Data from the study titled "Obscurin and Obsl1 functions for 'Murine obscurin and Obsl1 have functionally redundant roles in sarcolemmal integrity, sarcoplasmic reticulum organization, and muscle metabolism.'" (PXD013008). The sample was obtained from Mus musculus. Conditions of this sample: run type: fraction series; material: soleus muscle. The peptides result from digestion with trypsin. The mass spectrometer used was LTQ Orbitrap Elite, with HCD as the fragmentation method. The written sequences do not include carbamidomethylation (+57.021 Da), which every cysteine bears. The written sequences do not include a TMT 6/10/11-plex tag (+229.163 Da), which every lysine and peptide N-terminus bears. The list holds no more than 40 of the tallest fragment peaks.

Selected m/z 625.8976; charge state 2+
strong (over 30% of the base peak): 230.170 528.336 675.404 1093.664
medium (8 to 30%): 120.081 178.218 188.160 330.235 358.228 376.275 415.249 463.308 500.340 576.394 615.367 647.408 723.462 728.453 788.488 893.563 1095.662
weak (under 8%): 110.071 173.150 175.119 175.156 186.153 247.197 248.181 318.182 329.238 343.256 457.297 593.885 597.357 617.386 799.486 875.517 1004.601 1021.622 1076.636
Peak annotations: 376.275 y1 | 463.308 y2 | 576.394 y3 | 723.462 y4 | 893.563 y6 | 358.228 b1 | 415.249 b2 | 528.336 b3 | 675.404 b4 | 788.488 b5 | 875.517 b6 | 330.235 a1 | 500.340 a3 | 647.408 a4 | 617.386 prec-NH3(2+) | 318.182 int. GLF | 120.081 F immonium | 230.170 intact tag
Call: QGLFLSK, 98%
Molecular formula: C53[13C]8H101N11[15N]2O14
Theoretical neutral mass: 1249.7800 Da
Error: +0.5 ppm
Share of listed intensity explained: 69%
Backbone bonds with an ion: 6 of 6
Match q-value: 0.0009
Observed mass: 1249.781 Da
Stretches of unproven order: none